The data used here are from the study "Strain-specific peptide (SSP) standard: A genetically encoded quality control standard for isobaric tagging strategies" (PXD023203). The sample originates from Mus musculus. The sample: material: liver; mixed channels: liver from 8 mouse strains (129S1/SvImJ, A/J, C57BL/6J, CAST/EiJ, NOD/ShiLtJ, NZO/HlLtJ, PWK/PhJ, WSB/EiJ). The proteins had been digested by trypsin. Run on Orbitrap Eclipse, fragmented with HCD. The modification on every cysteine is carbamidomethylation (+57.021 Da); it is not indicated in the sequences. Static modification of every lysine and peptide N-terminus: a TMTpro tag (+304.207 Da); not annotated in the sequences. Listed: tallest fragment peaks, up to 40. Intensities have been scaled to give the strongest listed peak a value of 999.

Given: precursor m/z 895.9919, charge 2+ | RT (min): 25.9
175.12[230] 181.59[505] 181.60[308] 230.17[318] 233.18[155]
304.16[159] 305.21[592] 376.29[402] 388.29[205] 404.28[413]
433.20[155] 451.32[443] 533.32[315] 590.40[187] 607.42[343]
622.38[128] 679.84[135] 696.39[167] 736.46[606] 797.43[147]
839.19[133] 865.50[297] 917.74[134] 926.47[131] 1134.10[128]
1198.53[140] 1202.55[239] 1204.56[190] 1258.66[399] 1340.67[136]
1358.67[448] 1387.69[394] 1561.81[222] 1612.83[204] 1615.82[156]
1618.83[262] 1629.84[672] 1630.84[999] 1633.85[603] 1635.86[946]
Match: VEYTEEERK (prob. 0.99)
Formula: C66[13C]14H129N15[15N]4O26
Bonds covered: 8 of 8
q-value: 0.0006
Protein match: Phenylalanine-4-hydroxylase (Pah, P16331)
Location: 177-185
Organism: Mus musculus
Precursor neutral mass: 1789.969 Da
Stretches of unproven order: none
Marked peaks:
ion	m/z
y1	451.32
y2	607.42
y3	736.46
y4	865.50
y7	1258.66
y8	1387.69
b1	404.28
b2	533.32
b3	696.39
b4	797.43
b5	926.47
b8	1340.67
y2-NH3	590.40
a1	376.29
tag ion	305.21